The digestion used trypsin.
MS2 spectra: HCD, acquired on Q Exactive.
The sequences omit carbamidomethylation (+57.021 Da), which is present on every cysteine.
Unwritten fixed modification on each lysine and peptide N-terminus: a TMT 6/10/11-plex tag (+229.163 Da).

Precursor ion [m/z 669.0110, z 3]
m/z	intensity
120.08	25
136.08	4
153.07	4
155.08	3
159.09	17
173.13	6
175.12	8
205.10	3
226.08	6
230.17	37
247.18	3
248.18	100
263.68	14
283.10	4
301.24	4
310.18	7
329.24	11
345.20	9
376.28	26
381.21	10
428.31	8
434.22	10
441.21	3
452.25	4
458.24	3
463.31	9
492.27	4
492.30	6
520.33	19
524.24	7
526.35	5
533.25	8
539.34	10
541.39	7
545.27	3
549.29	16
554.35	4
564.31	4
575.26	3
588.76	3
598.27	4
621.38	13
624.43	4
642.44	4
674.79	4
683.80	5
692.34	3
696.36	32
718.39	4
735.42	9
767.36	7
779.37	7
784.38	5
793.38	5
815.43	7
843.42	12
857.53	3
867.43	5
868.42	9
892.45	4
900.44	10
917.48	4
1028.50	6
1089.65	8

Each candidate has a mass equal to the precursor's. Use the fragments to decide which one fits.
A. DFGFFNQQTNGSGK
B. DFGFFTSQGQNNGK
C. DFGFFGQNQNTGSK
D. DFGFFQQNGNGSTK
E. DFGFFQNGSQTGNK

C - DFGFFGQNQNTGSK. Match counts for b and y ions: 7 for A, 6 for B, 12 for C, 8 for D and 6 for E.

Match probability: 99%
Explained peaks: 230.17 -> intact tag, 696.36 -> b4, 376.28 -> y1, 120.08 -> imm(F), 520.33 -> y3, 549.29 -> b3, 621.38 -> y4, 843.42 -> b5, 900.44 -> b6, 345.20 -> b1, 463.31 -> y2, 735.42 -> y5, 815.43 -> a5, 1028.50 -> b7, 718.39 -> y5-NH3, 492.27 -> b2